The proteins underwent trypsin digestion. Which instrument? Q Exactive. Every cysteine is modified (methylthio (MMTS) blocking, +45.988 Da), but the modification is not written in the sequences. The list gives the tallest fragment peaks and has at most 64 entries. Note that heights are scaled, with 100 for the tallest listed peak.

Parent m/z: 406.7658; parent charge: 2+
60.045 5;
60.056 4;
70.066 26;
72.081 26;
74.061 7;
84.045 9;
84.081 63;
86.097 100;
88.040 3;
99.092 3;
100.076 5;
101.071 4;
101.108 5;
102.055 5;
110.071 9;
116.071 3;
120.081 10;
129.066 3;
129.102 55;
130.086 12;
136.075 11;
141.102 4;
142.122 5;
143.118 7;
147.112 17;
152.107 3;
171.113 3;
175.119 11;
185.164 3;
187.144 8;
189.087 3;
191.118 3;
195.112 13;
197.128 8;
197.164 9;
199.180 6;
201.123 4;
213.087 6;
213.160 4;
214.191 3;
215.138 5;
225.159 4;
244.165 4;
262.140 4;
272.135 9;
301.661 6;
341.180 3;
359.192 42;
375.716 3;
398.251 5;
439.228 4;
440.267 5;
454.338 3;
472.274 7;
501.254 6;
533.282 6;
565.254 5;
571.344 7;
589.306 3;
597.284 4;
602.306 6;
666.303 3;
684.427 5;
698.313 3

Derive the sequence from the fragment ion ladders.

The precursor is at m/z 406.7658, its charge is 2+, and its neutral mass is 811.517 Da.

y series, C-terminal end first, starting from the mass of water plus a proton (19.018):
y1 147.112: +128.094 = K
y2 262.140: +115.028 = D
y3 359.192: +97.052 = P
y4 472.274: +113.082 = L/I
y5 571.344: +99.070 = V
y6 684.427: +113.083 = L/I
Whole peptide (MH+) minus the last y ion: 128.10 = K

Matched to KIVIPDK, 811.517 Da calc. The mass differences alone cannot distinguish L from I.

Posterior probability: 99%
Fragment annotation: 147.112 [y1] | 262.140 [y2] | 359.192 [y3] | 472.274 [y4] | 571.344 [y5] | 684.427 [y6] | 454.338 [b4] | 129.102 [y1-H2O] | 130.086 [y1-NH3] | 341.180 [y3-H2O] | 225.159 [b2-NH3] | 101.108 [a1] | 214.191 [a2] | 398.251 [precursor-NH3(2+)] | 185.164 [int. IV-CO] | 213.087 [int. PD] | 213.160 [int. IV] | 70.066 [immonium P] | 72.081 [immonium V] | 84.081 [immonium K-NH3] | 86.097 [immonium L/I] | 88.040 [immonium D]